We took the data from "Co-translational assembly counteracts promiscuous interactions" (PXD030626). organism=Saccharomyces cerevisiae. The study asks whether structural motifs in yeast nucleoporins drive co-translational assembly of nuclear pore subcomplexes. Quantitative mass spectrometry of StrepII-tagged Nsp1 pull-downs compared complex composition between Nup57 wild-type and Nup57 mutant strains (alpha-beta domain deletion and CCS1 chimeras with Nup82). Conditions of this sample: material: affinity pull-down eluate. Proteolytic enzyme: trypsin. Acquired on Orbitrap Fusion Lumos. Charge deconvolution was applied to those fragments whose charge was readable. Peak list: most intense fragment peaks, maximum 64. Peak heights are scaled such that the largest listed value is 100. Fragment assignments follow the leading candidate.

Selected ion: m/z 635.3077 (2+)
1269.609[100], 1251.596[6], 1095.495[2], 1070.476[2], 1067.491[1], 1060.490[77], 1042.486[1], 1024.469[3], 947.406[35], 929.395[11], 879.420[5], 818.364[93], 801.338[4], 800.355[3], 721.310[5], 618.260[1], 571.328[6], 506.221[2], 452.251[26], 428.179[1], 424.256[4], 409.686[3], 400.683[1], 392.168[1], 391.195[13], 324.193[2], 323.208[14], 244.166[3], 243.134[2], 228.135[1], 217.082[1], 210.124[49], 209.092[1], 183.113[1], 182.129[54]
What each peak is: none made
First choice: no peptide assigned
Precursor neutral mass: 1268.601 Da